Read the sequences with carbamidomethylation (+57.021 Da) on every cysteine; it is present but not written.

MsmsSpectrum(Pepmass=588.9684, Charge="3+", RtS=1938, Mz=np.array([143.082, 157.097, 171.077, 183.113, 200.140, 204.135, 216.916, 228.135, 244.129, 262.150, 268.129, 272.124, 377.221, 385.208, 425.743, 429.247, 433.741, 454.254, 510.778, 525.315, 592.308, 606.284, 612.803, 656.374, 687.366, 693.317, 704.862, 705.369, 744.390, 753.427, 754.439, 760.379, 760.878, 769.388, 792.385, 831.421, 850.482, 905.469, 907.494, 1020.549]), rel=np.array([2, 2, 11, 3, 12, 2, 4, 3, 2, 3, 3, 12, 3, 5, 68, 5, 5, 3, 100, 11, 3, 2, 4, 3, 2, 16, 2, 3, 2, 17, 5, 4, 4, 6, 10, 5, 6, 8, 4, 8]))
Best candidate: NLEALHQQSGPSEQVK - 90%
Modified residues: none
Calculated mass: 1763.8802 Da
Precursor error: +1.8 ppm
Explained intensity: 13%
Backbone bonds with an ion: 6 of 15
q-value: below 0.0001
Protein: CTTNBP2 N-terminal like (CTTNBP2NL, F1MUH9)
Protein positions: 276-291
Precursor neutral mass: 1763.883 Da
Order not fixed by the main ion series: N1-L2, A4-L5, H6-Q8, P11-K16
Peaks accounted for:
* 200.140 = a2
* 228.135 = b2
* 612.803 = y11^2
* 687.366 = y6
* 704.862 = y13^2
* 705.369 = y13^2+i
* 744.390 = y7
* 760.379 = y14-H2O^2
* 760.878 = y14-NH3^2
* 769.388 = y14^2
* 831.421 = y8
Apparently also in the isolation window: DGVLVSTQDSR, charge 2, m/z 588.80; its peaks: y2 262.150, b3 272.124, b4 385.208, y5 606.284, y6 693.317, y7 792.385, y8 905.469

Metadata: The biological source of the sample is Bos taurus. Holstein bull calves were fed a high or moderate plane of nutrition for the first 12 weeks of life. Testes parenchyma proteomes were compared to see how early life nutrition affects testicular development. Sample details: material: testes parenchyma. Digestion: trypsin. These are HCD spectra acquired on Q Exactive.